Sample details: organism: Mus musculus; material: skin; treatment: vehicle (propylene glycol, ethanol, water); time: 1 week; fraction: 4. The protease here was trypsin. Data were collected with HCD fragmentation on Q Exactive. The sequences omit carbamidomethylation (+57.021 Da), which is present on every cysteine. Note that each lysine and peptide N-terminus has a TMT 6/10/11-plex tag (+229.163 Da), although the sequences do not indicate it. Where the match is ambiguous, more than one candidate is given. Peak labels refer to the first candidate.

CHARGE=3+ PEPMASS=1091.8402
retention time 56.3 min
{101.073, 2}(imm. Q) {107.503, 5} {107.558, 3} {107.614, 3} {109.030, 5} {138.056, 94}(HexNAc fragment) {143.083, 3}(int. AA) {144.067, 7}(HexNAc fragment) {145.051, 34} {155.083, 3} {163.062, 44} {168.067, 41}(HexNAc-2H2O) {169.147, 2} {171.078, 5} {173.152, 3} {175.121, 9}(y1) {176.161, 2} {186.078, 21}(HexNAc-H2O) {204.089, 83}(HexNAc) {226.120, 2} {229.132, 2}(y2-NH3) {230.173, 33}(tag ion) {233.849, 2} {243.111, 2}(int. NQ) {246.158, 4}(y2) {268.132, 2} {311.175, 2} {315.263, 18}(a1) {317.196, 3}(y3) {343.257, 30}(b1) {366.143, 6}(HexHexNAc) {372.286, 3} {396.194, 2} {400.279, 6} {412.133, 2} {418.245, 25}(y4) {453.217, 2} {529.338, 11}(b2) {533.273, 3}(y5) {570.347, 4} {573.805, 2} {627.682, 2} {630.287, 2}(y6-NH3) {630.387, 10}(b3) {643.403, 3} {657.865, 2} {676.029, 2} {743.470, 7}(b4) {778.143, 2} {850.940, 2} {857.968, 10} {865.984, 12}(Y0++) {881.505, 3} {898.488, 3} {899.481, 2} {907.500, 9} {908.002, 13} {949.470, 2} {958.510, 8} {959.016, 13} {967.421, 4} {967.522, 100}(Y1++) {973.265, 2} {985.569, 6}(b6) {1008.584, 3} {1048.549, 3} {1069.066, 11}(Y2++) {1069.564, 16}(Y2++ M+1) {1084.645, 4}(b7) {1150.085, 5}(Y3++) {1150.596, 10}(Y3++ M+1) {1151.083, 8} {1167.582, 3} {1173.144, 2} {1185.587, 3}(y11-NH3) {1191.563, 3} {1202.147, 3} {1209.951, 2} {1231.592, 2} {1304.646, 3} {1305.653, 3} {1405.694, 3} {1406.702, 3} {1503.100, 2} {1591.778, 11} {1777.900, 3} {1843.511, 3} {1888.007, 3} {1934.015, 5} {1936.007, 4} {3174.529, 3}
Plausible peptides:
* IWTLNQVN[Glycan:HexNAc6Hex2]DTAAR - very likely, 90%
Modified residues: an N-glycan of composition HexNAc6Hex2 on N8 | Molecular formula: C133[13C]4H222N27[15N]O63 | Theoretical neutral mass: 3272.5133 Da | Error: -4.4 ppm | Explained intensity: 66% | Precursor neutral mass: 3272.499 Da